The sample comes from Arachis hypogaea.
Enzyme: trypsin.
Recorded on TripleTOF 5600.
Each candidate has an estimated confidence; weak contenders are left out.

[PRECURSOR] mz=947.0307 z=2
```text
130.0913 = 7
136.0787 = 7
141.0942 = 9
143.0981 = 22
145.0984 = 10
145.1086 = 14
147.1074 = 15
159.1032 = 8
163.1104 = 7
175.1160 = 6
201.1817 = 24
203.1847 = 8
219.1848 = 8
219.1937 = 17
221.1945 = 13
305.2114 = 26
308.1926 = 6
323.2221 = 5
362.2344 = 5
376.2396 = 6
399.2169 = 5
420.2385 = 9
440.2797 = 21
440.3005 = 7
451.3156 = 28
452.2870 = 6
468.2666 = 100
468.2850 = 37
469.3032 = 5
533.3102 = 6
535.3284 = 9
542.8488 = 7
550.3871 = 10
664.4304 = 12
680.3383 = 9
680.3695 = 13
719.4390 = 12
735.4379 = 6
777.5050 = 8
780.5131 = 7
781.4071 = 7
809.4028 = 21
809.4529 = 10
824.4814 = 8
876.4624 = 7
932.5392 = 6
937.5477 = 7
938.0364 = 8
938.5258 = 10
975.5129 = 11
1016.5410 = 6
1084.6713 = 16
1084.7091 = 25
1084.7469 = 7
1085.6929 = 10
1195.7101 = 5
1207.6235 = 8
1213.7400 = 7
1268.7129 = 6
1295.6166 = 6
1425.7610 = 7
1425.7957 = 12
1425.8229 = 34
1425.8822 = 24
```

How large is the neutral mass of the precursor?
Neutral mass = 2 × (m/z − 1.00728) = 1892.047 Da.

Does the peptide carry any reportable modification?
Yep: an iTRAQ 8-plex tag on the N-terminus and an iTRAQ 8-plex tag on K11.

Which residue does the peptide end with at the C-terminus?
Lysine, i.e. K.

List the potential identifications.
#1 (+304.21)-YPDEPPLLNVK(+304.21) [very high]

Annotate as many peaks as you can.
305.2114 tag ion
440.2797 a1
451.3156 y1
468.2850 b1
542.8488 y7^2
550.3871 y2
664.4304 y3
777.5050 y4
781.4071 a4
809.4028 b4
938.0364 p-H2O^2
938.5258 p-NH3^2
1084.7091 y7
1213.7400 y8
1425.7610 b10-NH3
1425.8229 y10

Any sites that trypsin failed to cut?
No.

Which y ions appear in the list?
y1, y2, y3, y4, y7, y8 and y10.

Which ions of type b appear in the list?
b1 and b4.